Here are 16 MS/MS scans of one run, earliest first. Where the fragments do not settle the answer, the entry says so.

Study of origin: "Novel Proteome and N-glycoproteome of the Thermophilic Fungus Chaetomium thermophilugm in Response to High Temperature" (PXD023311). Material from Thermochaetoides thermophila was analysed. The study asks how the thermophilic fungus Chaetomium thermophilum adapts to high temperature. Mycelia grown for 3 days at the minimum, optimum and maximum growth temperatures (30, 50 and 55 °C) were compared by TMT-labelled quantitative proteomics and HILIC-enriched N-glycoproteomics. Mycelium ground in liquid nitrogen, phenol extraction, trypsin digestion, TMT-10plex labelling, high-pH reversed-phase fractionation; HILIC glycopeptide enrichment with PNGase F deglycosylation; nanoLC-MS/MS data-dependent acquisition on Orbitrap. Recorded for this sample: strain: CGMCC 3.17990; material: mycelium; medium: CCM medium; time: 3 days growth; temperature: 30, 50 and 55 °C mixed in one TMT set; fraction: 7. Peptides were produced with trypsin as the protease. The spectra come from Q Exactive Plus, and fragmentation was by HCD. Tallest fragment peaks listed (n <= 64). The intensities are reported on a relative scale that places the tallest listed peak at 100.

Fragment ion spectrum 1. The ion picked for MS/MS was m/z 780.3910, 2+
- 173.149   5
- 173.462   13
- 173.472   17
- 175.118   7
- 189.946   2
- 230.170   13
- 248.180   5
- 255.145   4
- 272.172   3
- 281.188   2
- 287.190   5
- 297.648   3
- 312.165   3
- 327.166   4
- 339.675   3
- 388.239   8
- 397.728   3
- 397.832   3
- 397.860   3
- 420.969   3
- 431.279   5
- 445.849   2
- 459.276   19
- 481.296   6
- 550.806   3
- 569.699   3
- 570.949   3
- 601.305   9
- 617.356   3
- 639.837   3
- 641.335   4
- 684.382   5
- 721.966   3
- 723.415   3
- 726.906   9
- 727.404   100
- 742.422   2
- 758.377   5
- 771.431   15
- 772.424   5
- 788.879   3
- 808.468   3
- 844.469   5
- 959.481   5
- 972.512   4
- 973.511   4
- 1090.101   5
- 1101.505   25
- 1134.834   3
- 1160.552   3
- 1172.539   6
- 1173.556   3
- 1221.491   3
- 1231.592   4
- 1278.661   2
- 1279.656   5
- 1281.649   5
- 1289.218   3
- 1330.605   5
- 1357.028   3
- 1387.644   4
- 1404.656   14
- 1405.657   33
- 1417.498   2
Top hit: (tmt)-GTAPQGW(diox)SNAGPR
Est. probability: 85%
Assignments:
  175.118 y1
  230.170 whole tag
  255.145 y2-17
  272.172 y2
  287.190 b1
  312.165 y3-17
  388.239 b2
  431.279 a3
  459.276 b3
  601.305 y6
  684.382 b5
  959.481 b7
  1101.505 y10
  1160.552 b9
  1172.539 y11
  1231.592 b10

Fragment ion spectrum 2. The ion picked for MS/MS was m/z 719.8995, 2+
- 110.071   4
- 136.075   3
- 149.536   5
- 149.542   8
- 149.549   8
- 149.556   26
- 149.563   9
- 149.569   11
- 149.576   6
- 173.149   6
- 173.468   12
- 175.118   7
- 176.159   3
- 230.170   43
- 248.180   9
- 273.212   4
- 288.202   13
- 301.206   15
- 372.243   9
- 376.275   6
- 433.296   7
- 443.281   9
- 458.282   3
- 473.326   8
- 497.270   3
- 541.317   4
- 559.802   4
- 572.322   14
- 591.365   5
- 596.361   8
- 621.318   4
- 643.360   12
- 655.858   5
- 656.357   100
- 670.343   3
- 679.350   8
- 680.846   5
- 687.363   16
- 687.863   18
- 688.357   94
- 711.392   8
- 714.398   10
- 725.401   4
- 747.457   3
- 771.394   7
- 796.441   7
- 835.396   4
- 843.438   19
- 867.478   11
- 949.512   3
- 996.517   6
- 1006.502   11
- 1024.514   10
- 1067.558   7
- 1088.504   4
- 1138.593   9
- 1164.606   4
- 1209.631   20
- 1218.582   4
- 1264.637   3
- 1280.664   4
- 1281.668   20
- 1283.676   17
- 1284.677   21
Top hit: none found

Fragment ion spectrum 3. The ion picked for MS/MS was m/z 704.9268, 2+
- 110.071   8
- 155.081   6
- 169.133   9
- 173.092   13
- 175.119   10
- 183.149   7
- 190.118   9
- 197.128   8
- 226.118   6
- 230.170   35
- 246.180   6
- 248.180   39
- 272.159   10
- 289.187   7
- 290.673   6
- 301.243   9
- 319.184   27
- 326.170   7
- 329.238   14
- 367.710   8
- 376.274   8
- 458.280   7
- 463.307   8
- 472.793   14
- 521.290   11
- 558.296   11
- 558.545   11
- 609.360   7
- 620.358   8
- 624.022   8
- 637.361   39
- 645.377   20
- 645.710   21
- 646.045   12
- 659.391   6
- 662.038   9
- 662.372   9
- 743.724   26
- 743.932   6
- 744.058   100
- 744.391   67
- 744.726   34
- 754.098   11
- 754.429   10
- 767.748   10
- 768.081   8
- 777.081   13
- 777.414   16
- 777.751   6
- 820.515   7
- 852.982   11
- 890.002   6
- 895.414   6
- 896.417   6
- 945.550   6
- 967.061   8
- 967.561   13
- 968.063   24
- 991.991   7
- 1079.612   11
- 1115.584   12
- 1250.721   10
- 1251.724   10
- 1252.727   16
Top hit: (tmt)-VC(cam)VTAALSK(tmt) selected as M+2
Est. probability: 25%
Assignments:
  230.170 whole tag
  301.243 a1
  329.238 b1
  376.274 y1
  463.307 y2

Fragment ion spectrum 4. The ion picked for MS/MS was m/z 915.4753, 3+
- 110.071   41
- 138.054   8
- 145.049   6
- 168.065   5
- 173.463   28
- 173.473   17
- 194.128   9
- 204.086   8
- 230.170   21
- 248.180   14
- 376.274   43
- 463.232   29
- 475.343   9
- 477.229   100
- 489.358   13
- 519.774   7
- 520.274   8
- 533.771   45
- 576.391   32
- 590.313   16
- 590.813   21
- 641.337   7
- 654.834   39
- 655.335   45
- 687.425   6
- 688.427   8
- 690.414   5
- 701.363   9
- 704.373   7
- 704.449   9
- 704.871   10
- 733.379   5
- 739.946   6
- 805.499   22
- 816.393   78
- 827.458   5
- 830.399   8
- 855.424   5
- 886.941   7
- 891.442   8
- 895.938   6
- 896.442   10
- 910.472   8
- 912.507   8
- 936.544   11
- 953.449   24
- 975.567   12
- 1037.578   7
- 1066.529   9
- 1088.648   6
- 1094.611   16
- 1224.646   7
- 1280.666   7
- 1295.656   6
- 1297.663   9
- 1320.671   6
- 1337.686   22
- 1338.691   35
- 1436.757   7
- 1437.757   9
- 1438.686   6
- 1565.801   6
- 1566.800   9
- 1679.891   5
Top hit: (tmt)-GEEGVDHIIEVGGEGTMTQSLK(tmt)
Est. probability: 99%
Assignments:
  110.071 immonium H
  230.170 whole tag
  376.274 y1
  477.229 b7^2
  489.358 y2
  533.771 b8^2
  576.391 y3
  590.313 b9^2
  590.813 b9^2 iso1
  654.834 b10^2
  655.335 b10^2 iso1
  687.425 y4-17
  701.363 b5
  704.373 b11^2
  704.449 y4
  704.871 b11^2 iso1
  805.499 y5
  816.393 b6
  895.938 b16-18^2
  896.442 b16-18^2 iso1
  936.544 y6
  953.449 b7
  1037.578 y7
  1066.529 b8
  1094.611 y8
  1280.666 y10
  1320.671 y11-17
  1337.686 y11
  1338.691 y11 iso1
  1436.757 y12
  1437.757 y12 iso1
  1565.801 y13
  1566.800 y13 iso1

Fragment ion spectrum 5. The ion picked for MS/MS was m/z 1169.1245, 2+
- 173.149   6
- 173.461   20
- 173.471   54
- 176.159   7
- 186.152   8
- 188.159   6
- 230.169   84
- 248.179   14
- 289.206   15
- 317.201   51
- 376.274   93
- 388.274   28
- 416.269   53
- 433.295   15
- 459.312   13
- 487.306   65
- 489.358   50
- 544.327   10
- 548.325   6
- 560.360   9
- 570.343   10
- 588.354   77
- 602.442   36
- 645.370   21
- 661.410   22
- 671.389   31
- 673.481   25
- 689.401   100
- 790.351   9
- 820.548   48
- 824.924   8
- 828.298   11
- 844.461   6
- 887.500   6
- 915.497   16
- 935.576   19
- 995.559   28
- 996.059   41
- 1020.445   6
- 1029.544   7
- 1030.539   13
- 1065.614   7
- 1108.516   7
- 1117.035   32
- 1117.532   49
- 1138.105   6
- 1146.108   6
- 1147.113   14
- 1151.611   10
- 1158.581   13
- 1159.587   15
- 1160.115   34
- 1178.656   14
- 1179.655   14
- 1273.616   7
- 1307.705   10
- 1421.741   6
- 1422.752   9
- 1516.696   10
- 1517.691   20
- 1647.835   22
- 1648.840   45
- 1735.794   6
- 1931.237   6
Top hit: (tmt)-SVATTPENENEDFALLK(tmt) selected as M+1
Est. probability: 99%
Assignments:
  230.169 whole tag
  289.206 a1
  317.201 b1
  376.274 y1
  388.274 a2
  416.269 b2
  459.312 a3
  487.306 b3
  489.358 y2
  560.360 a4
  570.343 b4-18
  588.354 b4
  602.442 y3
  661.410 a5
  671.389 b5-18
  673.481 y4
  689.401 b5
  820.548 y5
  887.500 a7
  915.497 b7
  935.576 y6
  1029.544 b8
  1030.539 b8 iso1
  1158.581 b9
  1159.587 b9 iso1
  1160.115 precursor-17^2
  1178.656 y8
  1179.655 y8 iso1
  1307.705 y9
  1421.741 y10
  1422.752 y10 iso1
  1516.696 b12
  1517.691 b12 iso1
  1647.835 y12
  1648.840 y12 iso1

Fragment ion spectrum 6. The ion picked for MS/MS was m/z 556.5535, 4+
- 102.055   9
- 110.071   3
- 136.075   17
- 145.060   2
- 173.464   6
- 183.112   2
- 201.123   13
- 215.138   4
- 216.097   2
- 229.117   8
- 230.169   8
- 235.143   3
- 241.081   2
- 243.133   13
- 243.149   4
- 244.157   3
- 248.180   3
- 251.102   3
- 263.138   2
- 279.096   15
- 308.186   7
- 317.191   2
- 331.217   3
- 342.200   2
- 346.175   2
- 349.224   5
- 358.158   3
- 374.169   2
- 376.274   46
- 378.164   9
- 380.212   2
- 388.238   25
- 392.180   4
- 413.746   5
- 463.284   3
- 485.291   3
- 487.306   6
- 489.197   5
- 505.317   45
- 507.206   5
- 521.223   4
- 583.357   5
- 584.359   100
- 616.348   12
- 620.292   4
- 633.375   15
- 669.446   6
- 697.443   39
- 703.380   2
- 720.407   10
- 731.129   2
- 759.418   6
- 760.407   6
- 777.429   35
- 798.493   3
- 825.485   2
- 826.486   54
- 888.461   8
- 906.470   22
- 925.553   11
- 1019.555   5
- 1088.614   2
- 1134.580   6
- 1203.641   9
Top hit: (tmt)-TGPVIEVYDIEGSQEK(tmt) selected as M+1
Est. probability: 99%
Assignments:
  102.055 immonium E
  136.075 immonium Y
  145.060 internal-GS
  201.123 internal-EV-28
  215.138 internal-IE-28
  216.097 internal-SQ
  229.117 internal-EV
  230.169 whole tag
  235.143 internal-VY-28
  243.133 internal-IE
  244.157 y2-18^2
  251.102 internal-YD-28
  263.138 internal-VY
  279.096 internal-YD
  308.186 y3-18^2
  317.191 y3^2
  331.217 b1
  342.200 internal-VIE
  358.158 internal-DIE
  374.169 internal-EVY-18
  376.274 y1
  378.164 internal-VYD
  380.212 y5-18^2
  388.238 b2
  392.180 internal-EVY
  485.291 b3
  487.306 y2-18
  505.317 y2
  507.206 internal-EVYD
  521.223 internal-YDIE
  584.359 b4
  616.348 y3-17
  633.375 y3
  669.446 a5
  697.443 b5
  703.380 y4-17
  720.407 y4
  759.418 y5-18
  760.407 y5-17
  777.429 y5
  798.493 a6
  826.486 b6
  888.461 y6-18
  906.470 y6
  925.553 b7
  1019.555 y7
  1088.614 b8
  1134.580 y8
  1203.641 b9

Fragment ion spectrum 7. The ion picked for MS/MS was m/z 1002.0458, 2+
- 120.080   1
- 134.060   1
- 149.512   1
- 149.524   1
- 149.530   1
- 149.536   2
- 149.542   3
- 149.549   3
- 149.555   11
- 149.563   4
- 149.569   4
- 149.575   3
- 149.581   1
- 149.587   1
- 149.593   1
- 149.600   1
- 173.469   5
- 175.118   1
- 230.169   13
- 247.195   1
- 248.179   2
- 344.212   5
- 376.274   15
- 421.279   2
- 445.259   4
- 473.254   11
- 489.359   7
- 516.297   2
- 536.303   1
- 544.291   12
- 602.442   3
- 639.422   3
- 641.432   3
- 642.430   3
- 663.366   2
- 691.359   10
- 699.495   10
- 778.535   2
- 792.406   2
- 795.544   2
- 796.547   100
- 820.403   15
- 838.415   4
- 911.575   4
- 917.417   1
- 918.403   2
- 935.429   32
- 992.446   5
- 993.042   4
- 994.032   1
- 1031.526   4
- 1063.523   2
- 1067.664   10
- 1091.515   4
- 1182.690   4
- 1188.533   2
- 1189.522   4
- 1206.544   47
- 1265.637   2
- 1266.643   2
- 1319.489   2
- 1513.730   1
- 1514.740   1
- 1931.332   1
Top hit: (tmt)-NEAFEN(deam)GVDPPLLK(tmt) selected as M+1
Est. probability: 90%
Assignments:
  120.080 immonium F
  230.169 whole tag
  344.212 b1
  376.274 y1
  421.279 internal-PPLL
  445.259 a2
  473.254 b2
  489.359 y2
  516.297 a3
  544.291 b3
  602.442 y3
  663.366 a4
  691.359 b4
  699.495 y4
  792.406 a5
  796.547 y5
  820.403 b5
  911.575 y6
  917.417 b6-18
  918.403 b6-17
  935.429 b6
  992.446 b7
  1063.523 a8
  1067.664 y8
  1091.515 b8
  1182.690 y9
  1188.533 b9-18
  1189.522 b9-17
  1206.544 b9
  1513.730 b12
  1514.740 b12 iso1

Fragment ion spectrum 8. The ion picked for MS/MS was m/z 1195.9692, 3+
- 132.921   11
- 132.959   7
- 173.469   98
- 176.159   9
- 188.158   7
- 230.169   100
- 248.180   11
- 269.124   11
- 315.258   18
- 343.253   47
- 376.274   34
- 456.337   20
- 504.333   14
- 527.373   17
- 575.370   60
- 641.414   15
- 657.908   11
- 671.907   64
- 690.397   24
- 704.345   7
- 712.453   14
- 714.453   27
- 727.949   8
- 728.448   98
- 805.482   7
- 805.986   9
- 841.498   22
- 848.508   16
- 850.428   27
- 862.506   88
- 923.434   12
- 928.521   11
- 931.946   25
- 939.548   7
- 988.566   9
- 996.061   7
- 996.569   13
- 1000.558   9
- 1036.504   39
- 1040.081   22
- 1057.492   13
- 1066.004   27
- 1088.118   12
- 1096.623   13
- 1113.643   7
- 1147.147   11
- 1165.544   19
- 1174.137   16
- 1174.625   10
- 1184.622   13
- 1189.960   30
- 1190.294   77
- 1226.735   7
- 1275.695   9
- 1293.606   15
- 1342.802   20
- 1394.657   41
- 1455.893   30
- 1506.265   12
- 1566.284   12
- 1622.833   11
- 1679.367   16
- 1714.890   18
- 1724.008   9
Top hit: (tmt)-IIANAE(cam)SK(tmt)IPGNPGNSITQEWC(cam)DAQK(tmt)
Est. probability: 40%
Assignments:
  230.169 whole tag
  269.124 internal-PGN
  315.258 a1
  343.253 b1
  376.274 y1
  456.337 b2
  504.333 y2
  527.373 b3
  575.370 y3
  641.414 b4
  671.907 b8^2
  690.397 y4
  712.453 b5
  728.448 b9^2
  805.482 b11^2
  805.986 b11^2 iso1
  850.428 y5
  862.506 b12^2
  923.434 y14-17^2
  931.946 y14^2
  939.548 b14^2
  996.569 b15^2
  1036.504 y6
  1040.081 b16^2
  1057.492 y17-17^2
  1066.004 y17^2
  1088.118 b17-17^2
  1096.623 b17^2
  1147.147 b18^2
  1165.544 y7
  1189.960 precursor-18^3
  1190.294 precursor-17^3
  1275.695 b20^2
  1293.606 y8
  1342.802 b8
  1394.657 y9
  1455.893 b9
  1506.265 b23^2
  1724.008 b12

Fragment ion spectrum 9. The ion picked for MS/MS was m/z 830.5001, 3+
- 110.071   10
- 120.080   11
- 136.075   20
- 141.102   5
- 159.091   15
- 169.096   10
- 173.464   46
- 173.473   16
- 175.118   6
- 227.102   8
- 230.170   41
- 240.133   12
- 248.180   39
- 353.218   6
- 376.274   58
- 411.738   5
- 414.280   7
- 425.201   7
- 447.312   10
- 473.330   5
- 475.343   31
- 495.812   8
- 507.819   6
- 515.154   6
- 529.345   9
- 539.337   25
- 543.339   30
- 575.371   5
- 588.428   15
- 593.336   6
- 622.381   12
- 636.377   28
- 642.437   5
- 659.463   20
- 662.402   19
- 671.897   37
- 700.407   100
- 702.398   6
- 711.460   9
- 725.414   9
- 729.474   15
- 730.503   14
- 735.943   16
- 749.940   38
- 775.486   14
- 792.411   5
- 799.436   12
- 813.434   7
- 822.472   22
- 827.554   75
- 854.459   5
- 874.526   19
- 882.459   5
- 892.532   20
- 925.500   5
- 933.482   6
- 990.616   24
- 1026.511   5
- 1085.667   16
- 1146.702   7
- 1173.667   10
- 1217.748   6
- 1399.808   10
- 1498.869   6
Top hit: (tmt)-K(tmt)LEAGGAWAGVYPAAIVK(tmt) selected as M+1
Est. probability: 99%
Assignments:
  136.075 immonium Y
  141.102 internal-PA-28
  159.091 immonium W
  169.096 internal-PA
  230.170 whole tag
  240.133 internal-PAA
  353.218 internal-PAAI
  376.274 y1
  414.280 y6^2
  475.343 y2
  495.812 y7^2
  507.819 b6^2
  543.339 b7^2
  588.428 y3
  636.377 b8^2
  642.437 y4-17
  659.463 y4
  671.897 b9^2
  700.407 b10^2
  730.503 y5
  749.940 b11^2
  822.472 b12-18^2
  827.554 y6
  990.616 y7
  1085.667 b7
  1146.702 y9
  1217.748 y10
  1399.808 b10
  1498.869 b11

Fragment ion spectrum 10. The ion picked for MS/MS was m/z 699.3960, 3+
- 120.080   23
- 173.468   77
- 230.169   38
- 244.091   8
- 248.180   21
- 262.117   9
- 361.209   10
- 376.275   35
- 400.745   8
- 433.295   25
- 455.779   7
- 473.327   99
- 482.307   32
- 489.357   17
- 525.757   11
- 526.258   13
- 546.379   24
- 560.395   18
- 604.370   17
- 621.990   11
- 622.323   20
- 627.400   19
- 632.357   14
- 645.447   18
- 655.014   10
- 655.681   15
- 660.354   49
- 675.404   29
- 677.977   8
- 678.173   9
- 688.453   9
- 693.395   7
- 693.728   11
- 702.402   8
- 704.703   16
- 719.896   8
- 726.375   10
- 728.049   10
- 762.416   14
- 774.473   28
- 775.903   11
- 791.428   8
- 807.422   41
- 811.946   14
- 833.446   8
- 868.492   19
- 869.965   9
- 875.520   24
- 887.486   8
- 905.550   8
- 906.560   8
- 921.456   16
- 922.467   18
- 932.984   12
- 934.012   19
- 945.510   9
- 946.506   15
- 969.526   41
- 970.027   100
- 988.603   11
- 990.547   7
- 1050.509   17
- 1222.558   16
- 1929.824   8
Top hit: (tmt)-MIVENAGLEGSVVIGK(tmt) with a sodium ion in place of a proton (+21.982 Da); the site is not settled
Est. probability: 90%
Assignments:
  230.169 whole tag
  361.209 b1
  376.275 y1
  433.295 y2
  546.379 y3
  632.357 y11-17^2
  645.447 y4
  693.395 precursor-18^3
  693.728 precursor-17^3
  702.402 b4
  762.416 y13^2
  811.946 y14^2
  868.492 y15^2
  887.486 b6

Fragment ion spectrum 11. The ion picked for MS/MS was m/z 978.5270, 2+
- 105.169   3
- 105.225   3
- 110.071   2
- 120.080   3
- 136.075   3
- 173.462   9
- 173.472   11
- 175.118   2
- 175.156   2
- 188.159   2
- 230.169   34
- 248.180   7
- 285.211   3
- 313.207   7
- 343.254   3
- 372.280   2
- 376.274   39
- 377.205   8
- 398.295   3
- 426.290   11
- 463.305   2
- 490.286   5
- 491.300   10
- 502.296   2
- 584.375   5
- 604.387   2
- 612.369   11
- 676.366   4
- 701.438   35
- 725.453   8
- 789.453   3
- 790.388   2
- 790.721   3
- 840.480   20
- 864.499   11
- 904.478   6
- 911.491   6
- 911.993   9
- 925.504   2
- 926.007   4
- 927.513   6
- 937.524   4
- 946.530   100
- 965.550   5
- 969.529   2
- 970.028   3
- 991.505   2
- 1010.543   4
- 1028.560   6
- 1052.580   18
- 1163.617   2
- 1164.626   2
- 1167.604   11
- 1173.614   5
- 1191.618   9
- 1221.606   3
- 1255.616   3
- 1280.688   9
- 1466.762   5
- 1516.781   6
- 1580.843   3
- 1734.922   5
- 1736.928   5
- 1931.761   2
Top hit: (tmt)-M(ox)LWLDSTYPIDK(tmt)
Est. probability: 99%
Assignments:
  136.075 immonium Y
  230.169 whole tag
  376.274 y1
  377.205 b1
  426.290 b2-64
  490.286 b2
  491.300 y2
  604.387 y3
  612.369 b3-64
  676.366 b3
  701.438 y4
  725.453 b4-64
  789.453 b4
  840.480 b5-64
  864.499 y5
  904.478 b5
  927.513 b6-64
  946.530 precursor-64^2
  965.550 y6
  969.529 precursor-18^2
  970.028 precursor-18^2 iso1
  991.505 b6
  1028.560 b7-64
  1052.580 y7
  1167.604 y8
  1191.618 b8-64
  1255.616 b8
  1280.688 y9
  1466.762 y10
  1516.781 b11-64

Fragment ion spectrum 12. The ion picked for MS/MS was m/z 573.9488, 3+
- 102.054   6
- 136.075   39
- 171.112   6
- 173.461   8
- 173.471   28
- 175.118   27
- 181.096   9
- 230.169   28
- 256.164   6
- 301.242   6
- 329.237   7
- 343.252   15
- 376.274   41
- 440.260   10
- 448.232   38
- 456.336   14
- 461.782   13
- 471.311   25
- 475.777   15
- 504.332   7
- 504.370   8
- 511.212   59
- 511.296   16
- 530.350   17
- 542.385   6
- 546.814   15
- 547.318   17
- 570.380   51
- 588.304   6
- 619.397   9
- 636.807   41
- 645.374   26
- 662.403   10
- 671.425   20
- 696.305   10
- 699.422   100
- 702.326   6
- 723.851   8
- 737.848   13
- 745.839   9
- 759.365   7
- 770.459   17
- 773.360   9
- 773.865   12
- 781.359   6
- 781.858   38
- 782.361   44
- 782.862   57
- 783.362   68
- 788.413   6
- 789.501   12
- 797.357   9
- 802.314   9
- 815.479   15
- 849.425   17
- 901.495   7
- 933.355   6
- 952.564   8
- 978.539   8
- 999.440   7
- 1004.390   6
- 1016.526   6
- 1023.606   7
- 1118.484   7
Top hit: (tmt)-VAAVEAMYADMAAR and a sodium ion in place of a proton (+21.982 Da), position not fixed by the fragments
Est. probability: 90%
Assignments:
  102.054 immonium E
  136.075 immonium Y
  175.118 y1
  230.169 whole tag
  301.242 a1
  329.237 b1
  448.232 y4
  471.311 b3
  511.212 y9^2
  542.385 a4
  570.380 b4
  671.425 a5
  696.305 y13^2
  699.422 b5
  770.459 b6
  802.314 y7-17
  901.495 b7
  933.355 y8-17
  1004.390 y9-17

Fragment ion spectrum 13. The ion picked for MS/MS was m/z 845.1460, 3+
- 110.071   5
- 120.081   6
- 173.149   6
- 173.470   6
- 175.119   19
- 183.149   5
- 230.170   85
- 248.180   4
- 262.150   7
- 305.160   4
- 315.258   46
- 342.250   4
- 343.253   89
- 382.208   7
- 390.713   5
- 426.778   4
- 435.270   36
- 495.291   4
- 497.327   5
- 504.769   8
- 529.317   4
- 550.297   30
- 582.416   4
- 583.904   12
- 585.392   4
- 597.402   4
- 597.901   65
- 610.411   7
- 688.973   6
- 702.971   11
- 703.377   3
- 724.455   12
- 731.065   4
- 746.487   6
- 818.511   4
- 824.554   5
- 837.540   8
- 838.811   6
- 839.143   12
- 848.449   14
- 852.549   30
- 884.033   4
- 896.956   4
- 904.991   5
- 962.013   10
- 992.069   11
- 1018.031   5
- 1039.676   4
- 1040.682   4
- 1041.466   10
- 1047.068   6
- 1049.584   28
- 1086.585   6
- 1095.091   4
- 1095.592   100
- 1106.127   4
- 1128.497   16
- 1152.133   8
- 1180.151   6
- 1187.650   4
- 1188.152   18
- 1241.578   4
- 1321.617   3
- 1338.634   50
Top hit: (tmt)-LPGINIK(tmt)PISGSMTDDLFR selected as M+1
Est. probability: 99%
Assignments:
  120.081 immonium F
  175.119 y1
  230.170 whole tag
  305.160 y2-17
  315.258 a1
  343.253 b1
  382.208 internal-PGIN
  435.270 y3
  495.291 internal-PGINI
  497.327 b3
  550.297 y4
  582.416 a4
  585.392 internal-NIK(tmt)
  597.901 b7^2
  610.411 b4
  702.971 b9^2
  724.455 b5
  746.487 b10^2
  818.511 b12^2
  837.540 b6
  838.811 precursor-18^3
  839.143 precursor-17^3
  848.449 y13^2
  852.549 internal-PGINIK(tmt)
  884.033 b13^2
  904.991 y14^2
  962.013 y15^2
  992.069 b15^2
  1041.466 y9
  1047.068 y17^2
  1049.584 b16^2
  1086.585 y18-18^2
  1095.592 y18^2
  1106.127 b17^2
  1128.497 y10
  1241.578 y11
  1321.617 y12-17
  1338.634 y12

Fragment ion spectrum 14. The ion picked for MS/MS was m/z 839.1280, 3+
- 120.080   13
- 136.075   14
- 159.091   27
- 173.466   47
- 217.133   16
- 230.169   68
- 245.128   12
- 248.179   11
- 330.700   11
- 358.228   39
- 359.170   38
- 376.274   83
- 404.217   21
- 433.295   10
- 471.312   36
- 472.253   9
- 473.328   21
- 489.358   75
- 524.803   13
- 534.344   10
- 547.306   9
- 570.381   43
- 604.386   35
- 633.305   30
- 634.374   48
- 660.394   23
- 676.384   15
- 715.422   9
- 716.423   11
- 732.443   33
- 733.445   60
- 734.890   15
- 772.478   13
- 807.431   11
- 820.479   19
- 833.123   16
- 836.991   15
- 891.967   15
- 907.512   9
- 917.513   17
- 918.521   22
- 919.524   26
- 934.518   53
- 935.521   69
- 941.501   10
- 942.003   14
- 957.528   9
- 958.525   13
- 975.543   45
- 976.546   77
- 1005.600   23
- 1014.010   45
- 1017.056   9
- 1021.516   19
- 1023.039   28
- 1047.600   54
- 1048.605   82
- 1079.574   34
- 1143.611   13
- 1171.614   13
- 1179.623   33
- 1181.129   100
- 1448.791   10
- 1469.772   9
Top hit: not identified

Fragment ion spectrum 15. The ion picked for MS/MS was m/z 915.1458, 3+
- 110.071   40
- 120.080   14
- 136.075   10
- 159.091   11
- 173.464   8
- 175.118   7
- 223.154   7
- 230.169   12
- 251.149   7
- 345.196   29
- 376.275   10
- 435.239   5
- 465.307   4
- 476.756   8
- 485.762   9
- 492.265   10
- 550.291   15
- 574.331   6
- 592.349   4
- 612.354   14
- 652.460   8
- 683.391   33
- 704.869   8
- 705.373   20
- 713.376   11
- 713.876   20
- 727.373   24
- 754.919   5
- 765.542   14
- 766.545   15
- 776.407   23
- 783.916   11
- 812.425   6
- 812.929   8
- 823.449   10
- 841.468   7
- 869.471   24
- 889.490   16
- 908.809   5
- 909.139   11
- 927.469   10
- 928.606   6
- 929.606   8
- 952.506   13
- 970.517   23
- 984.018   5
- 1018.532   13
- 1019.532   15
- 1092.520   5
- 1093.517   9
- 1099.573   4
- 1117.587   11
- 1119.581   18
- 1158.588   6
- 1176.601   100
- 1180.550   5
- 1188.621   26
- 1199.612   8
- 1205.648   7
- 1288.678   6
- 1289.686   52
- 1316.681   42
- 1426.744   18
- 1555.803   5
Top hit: (tmt)-DPGLAWTFAQHLGTEIAMASQIR selected as M+1
Est. probability: 99%
Assignments:
  110.071 immonium H
  120.080 immonium F
  159.091 immonium W
  175.118 y1
  223.154 internal-HL-28
  230.169 whole tag
  251.149 internal-HL
  345.196 b1
  574.331 y5
  612.354 b4
  683.391 b5
  704.869 y13-18^2
  705.373 y6
  713.876 y13^2
  727.373 b11^2
  776.407 y7
  783.916 b12^2
  812.425 b13^2
  812.929 b13^2 iso1
  869.471 b6
  889.490 y8
  908.809 precursor-18^3
  909.139 precursor-17^3
  927.469 b15^2
  952.506 b7-18
  970.517 b7
  984.018 b16^2
  1018.532 y9
  1019.532 b17^2
  1099.573 b8-18
  1117.587 b8
  1119.581 y10
  1158.588 y11-18
  1176.601 y11
  1188.621 b9
  1199.612 y22^2
  1288.678 a10
  1289.686 y12
  1316.681 b10
  1426.744 y13

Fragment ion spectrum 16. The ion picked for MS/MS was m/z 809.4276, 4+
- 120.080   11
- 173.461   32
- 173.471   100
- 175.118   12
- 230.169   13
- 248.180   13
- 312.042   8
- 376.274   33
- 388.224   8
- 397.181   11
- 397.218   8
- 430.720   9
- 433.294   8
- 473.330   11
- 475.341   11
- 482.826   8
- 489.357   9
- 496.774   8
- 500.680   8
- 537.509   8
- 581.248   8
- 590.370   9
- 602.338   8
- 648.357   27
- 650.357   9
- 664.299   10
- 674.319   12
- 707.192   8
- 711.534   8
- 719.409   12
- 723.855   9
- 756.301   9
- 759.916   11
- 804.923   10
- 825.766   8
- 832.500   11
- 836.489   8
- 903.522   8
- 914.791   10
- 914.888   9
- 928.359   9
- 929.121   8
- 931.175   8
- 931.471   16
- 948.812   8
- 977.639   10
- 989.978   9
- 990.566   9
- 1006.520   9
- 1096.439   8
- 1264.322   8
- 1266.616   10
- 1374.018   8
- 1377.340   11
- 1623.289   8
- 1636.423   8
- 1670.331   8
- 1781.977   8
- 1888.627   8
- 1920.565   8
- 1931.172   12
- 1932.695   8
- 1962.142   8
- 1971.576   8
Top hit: (tmt)-TAM(ox)VPDASEEAVDVAEVGLLSALEDVK(tmt) selected as M+2
Est. probability: 90%
Assignments:
  230.169 whole tag
  376.274 y1
  475.341 y2
  590.370 y3
  648.357 b4
  719.409 y4
  832.500 y5
  836.489 y14^2
  903.522 y6
  931.471 b7
  990.566 y7